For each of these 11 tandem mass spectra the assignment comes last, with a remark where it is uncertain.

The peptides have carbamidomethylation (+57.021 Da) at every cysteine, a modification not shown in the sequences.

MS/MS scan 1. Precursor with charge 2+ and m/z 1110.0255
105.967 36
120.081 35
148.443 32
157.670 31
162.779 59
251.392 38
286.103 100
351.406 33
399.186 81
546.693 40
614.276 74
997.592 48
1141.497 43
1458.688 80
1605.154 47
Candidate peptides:
- (+42.01)-AGDLSAGFFMEELNTYRQK 0.60
- something else 0.40
Ions assigned: imm F = 120.081, b3 = 286.103, b4 = 399.186, b7 = 614.276, y11 = 1458.688

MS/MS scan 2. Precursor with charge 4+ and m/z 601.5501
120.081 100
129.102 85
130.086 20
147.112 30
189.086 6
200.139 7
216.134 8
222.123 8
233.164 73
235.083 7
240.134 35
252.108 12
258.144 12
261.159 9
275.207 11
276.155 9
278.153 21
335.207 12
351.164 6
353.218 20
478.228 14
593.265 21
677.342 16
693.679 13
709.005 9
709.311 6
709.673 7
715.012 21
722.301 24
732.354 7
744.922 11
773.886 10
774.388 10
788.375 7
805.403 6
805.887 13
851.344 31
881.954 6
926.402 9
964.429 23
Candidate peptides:
- FIDTTSKFGHGRFQTM(+15.99)EEKK 0.90
Monoisotopic mass: 2402.1689 Da; Share of listed intensity explained: 55%; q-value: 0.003; Species: Homo sapiens
Ions assigned: imm F = 120.081, y1-H2O = 129.102, y1-NH3 = 130.086, y1 = 147.112, a2 = 233.164, int(GHG) = 252.108, y4-H2O^2 = 258.144, b2 = 261.159, y2 = 275.207, y18^3 = 715.012, y12^2 = 732.354, y13-CH4SO^2 = 773.886, y13-CH4SO^2 13C = 774.388, y13^2 = 805.887

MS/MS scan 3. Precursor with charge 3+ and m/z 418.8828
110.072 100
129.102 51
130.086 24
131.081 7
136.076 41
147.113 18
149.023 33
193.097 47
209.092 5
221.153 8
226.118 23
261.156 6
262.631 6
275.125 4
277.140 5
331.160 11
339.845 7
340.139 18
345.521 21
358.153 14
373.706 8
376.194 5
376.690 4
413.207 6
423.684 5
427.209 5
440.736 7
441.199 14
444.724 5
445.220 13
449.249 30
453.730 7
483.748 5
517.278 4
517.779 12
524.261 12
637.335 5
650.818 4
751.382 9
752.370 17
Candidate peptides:
- GYHHRTEINK 0.50
- GYHHRTELNK 0.50
Ions assigned (best match): imm H = 110.072, y1-H2O = 129.102, y1-NH3 = 130.086, y2^2 = 131.081, imm Y = 136.076, y1 = 147.113, a2 = 193.097, y2 = 261.156, int(HH) = 275.125, b3-H2O = 340.139, y8^3 = 345.521, b3 = 358.153, precursor-NH3^3 = 413.207, y7-NH3^2 = 440.736, y7^2 = 449.249, y8^2 = 517.779, int(HRTE) = 524.261

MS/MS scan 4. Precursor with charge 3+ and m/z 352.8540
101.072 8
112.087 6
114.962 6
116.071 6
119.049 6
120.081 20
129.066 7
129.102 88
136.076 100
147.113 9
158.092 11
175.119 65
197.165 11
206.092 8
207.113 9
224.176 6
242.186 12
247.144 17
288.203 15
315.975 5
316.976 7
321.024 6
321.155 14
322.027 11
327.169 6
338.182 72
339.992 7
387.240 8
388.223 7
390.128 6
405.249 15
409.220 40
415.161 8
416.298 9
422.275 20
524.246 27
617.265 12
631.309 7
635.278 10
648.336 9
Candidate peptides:
- KIYQDAYR 0.99
Monoisotopic mass: 1055.5400 Da; Share of listed intensity explained: 58%; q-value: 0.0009; Species: Homo sapiens
Ions assigned: imm Q = 101.072, imm R-NH3 = 112.087, imm Y = 136.076, y1-NH3 = 158.092, y1 = 175.119, b2-H2O = 224.176, b2 = 242.186, y2-NH3 = 321.155, y2 = 338.182, b3-H2O = 387.240, b3-NH3 = 388.223, b3 = 405.249, y3 = 409.220, y4 = 524.246, b5-NH3 = 631.309, y5-NH3 = 635.278, b5 = 648.336

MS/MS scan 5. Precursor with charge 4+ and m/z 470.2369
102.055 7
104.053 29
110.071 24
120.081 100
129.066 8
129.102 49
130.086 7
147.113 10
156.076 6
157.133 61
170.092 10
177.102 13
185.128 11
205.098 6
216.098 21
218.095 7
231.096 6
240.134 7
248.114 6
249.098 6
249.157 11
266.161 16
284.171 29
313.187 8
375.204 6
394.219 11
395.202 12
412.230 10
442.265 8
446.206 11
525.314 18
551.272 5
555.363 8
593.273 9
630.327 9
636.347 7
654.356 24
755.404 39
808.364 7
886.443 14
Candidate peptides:
- AIKEMGFTNMTEIQHK 0.99
Monoisotopic mass: 1876.9175 Da; Share of listed intensity explained: 85%; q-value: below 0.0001; Species: Homo sapiens
Ions assigned: imm E = 102.055, imm M = 104.053, imm H = 110.071, imm F = 120.081, y1-H2O = 129.102, y1-NH3 = 130.086, y1 = 147.113, a2 = 157.133, int(GF-CO) = 177.102, b2 = 185.128, int(GF) = 205.098, int(TN) = 216.098, int(TE) = 231.096, y2-H2O = 266.161, y2 = 284.171, y3-H2O = 394.219, y3-NH3 = 395.202, y3 = 412.230, b4 = 442.265, int(KEMG) = 446.206, y4 = 525.314, y9^2 = 551.272, b6 = 630.327, y5-H2O = 636.347, y5 = 654.356, y6 = 755.404, y7 = 886.443

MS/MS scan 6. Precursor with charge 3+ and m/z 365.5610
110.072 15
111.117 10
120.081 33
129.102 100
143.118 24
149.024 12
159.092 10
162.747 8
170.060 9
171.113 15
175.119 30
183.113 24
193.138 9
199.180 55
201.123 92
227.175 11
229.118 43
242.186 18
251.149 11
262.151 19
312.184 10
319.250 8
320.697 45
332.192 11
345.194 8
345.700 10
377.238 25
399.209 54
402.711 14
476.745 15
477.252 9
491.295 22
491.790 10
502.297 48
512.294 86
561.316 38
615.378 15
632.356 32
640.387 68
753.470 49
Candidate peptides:
- LDILKIHSR 0.99
Monoisotopic mass: 1093.6608 Da; Share of listed intensity explained: 58%; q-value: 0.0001; Species: Homo sapiens
Ions assigned: imm H = 110.072, y1 = 175.119, int(IL-CO) = 199.180, a2 = 201.123, int(IL) = 227.175, b2 = 229.118, int(LK) = 242.186, int(IH) = 251.149, y2 = 262.151, y5-NH3^2 = 312.184, y5^2 = 320.697, y6^2 = 377.238, y3 = 399.209, y8^2 = 491.295, y4 = 512.294, y5 = 640.387, y6 = 753.470

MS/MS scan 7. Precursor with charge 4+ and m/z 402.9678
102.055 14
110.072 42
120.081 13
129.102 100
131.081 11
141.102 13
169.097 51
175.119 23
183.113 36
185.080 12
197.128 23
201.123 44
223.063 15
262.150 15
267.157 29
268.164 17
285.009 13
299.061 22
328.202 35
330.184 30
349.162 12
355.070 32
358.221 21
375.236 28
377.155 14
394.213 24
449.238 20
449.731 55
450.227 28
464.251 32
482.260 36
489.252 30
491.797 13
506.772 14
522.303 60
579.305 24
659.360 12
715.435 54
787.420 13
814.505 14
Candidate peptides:
- ELKEPPQGAHFLSR 0.99
Monoisotopic mass: 1607.8420 Da; Share of listed intensity explained: 36%; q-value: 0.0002; Species: Homo sapiens
Ions assigned: a1 = 102.055, imm H = 110.072, imm F = 120.081, y1 = 175.119, y2 = 262.150, y5^2 = 330.184, y3 = 375.236, y7^2 = 394.213, y8-H2O^2 = 449.238, y8-NH3^2 = 449.731, b4-H2O = 482.260, y9^2 = 506.772, y4 = 522.303, y5 = 659.360, y7 = 787.420

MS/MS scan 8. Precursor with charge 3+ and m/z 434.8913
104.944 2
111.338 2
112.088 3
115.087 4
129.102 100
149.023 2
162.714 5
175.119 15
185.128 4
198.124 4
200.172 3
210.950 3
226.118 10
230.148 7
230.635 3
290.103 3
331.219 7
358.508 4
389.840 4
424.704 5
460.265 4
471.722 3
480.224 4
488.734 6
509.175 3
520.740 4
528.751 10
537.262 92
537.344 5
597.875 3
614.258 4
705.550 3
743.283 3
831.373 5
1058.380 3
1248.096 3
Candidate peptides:
- TKPQMQEERR 0.99
Monoisotopic mass: 1301.6510 Da; Share of listed intensity explained: 53%; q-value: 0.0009; Species: Homo sapiens
Ions assigned: imm R-NH3 = 112.088, y1 = 175.119, int(PQ-CO) = 198.124, int(PQ) = 226.118, b2 = 230.148, y3^2 = 230.635, y2 = 331.219, y8^3 = 358.508, y6^2 = 424.704, y3 = 460.265, y7-NH3^2 = 480.224, y7^2 = 488.734, y8-NH3^2 = 528.751, y8^2 = 537.262, int(PQMQE) = 614.258, y6-NH3 = 831.373

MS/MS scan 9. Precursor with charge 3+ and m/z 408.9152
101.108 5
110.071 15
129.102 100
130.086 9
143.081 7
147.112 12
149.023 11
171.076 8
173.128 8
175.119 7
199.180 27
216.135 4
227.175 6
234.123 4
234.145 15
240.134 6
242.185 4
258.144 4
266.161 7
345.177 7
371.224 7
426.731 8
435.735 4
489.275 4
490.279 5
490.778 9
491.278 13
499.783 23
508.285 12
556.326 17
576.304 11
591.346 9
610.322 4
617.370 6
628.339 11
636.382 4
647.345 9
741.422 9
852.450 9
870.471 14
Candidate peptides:
- LLKELHKESK 0.99
Monoisotopic mass: 1223.7238 Da; Share of listed intensity explained: 78%; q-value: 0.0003; Species: Homo sapiens
Ions assigned: imm K = 101.108, imm H = 110.071, y1-H2O = 129.102, y1-NH3 = 130.086, y1 = 147.112, a2 = 199.180, y2-H2O = 216.135, b2 = 227.175, y2 = 234.145, int(KE-H2O) = 240.134, int(LK) = 242.185, int(KE) = 258.144, int(HK) = 266.161, y3-H2O = 345.177, y7-H2O^2 = 426.731, y7^2 = 435.735, y8-H2O^2 = 490.778, y4 = 491.278, y8^2 = 499.783, int(KELH) = 508.285, y9^2 = 556.326, y5-H2O = 610.322, y5 = 628.339, y6 = 741.422, y7-H2O = 852.450, y7 = 870.471

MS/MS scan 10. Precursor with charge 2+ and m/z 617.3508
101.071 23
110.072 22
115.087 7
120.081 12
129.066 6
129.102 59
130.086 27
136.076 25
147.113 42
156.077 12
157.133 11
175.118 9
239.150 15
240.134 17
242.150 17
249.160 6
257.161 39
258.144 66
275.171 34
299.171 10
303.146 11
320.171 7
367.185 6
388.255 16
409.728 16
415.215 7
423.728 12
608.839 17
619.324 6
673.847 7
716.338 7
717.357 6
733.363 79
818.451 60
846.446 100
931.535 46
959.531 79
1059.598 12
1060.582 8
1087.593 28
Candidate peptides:
- YRELGNIIQK 0.99
Monoisotopic mass: 1232.6877 Da; Share of listed intensity explained: 83%; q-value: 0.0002; Species: Homo sapiens
Ions assigned: imm Q = 101.071, y1-H2O = 129.102, y1-NH3 = 130.086, imm Y = 136.076, y1 = 147.113, int(IQ) = 242.150, y2-H2O = 257.161, y2-NH3 = 258.144, y2 = 275.171, b2-NH3 = 303.146, b2 = 320.171, b6^2 = 367.185, y3 = 388.255, b7-NH3^2 = 415.215, b7^2 = 423.728, precursor-NH3^2 = 608.839, b5 = 619.324, b6-NH3 = 716.338, b6 = 733.363, a7 = 818.451, b7 = 846.446, a8 = 931.535, b8 = 959.531, a9 = 1059.598, b9 = 1087.593

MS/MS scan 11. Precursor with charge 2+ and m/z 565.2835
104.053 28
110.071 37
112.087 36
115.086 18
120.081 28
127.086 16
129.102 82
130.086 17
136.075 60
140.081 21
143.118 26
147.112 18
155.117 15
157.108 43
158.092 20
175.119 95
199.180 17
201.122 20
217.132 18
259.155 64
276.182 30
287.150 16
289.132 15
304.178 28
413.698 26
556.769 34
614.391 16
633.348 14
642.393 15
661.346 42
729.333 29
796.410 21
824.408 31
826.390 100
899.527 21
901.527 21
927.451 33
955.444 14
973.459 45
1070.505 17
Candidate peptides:
- RFPPYYMR 0.99
Monoisotopic mass: 1128.5539 Da; Share of listed intensity explained: 63%; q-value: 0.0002; Species: Homo sapiens
Ions assigned: imm M = 104.053, imm R-NH3 = 112.087, imm F = 120.081, imm Y = 136.075, y1-H2O = 157.108, y1-NH3 = 158.092, y1 = 175.119, a2 = 276.182, b2-NH3 = 287.150, y2-NH3 = 289.132, b2 = 304.178, y6^2 = 413.698, precursor-NH3^2 = 556.769, a5 = 633.348, b5 = 661.346, y5 = 729.333, a6 = 796.410, b6 = 824.408, y6 = 826.390, a7 = 927.451, b7 = 955.444, y7 = 973.459

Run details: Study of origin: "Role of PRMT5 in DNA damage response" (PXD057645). Origin (species): Homo sapiens. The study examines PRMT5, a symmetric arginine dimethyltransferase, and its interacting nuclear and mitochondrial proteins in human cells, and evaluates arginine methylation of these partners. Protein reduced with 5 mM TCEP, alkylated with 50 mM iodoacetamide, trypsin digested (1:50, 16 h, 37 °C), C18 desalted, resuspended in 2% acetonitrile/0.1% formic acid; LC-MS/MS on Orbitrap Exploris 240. Proteolysis was carried out with trypsin. Recorded with HCD fragmentation (instrument: Orbitrap Exploris 240).